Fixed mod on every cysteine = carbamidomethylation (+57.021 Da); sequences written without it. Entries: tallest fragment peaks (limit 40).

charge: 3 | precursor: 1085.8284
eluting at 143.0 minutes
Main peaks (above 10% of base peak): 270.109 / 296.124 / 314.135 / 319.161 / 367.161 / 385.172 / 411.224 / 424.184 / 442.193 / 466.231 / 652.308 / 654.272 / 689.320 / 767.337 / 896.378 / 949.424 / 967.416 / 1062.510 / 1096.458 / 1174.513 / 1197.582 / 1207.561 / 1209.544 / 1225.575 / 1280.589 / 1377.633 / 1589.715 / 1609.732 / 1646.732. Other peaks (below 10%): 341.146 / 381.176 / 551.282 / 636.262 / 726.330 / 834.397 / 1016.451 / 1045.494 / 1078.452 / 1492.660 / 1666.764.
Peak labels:
b10+ 1225.575
y12+ 1377.633
y10+ 1209.544
y9+ 1096.458
y8+ 967.416
b9+ 1062.510
y4+ 466.231
internal-GPD 270.109
b3-NH3+ 314.135
y5+ 652.308
y15+ 1646.732
y3+ 319.161
y7+ 896.378
y14+ 1589.715
b8+ 949.424
y12++ 689.320
y6+ 767.337
internal-GPDP 367.161
b14+ 1609.732
b10-H2O+ 1207.561
internal-PDTAG 442.193
y11+ 1280.589
internal-PDTA 385.172
internal-PALE 411.224
a10+ 1197.582
internal-AGPD 341.146
b15+ 1666.764
y9-H2O+ 1078.452
internal-PDPA 381.176
b7+ 834.397
y13+ 1492.660
Leading candidate: KSDLFQDDLYPDTAGPDPALEAEDWFDGK (firm, 99%)
Molecular formula: C146H207N33O52 | Intensity explained: 85% | Backbone bonds with an ion: 17 of 28 | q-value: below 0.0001 | From protein: Coronin (coro1ca, A0A8P4KB27) | Residues: 1110-1138 | Measured neutral mass: 3254.463 Da

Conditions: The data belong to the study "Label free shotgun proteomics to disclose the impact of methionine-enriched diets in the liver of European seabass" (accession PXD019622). Source organism: Dicentrarchus labrax. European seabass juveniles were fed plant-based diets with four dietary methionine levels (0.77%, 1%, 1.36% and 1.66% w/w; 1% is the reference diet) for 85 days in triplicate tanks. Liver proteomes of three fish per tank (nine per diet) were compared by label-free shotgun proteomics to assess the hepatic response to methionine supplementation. Sample details: material: liver; time: 85 days of feeding. The protease used was trypsin. What were the spectra measured on? Q Exactive.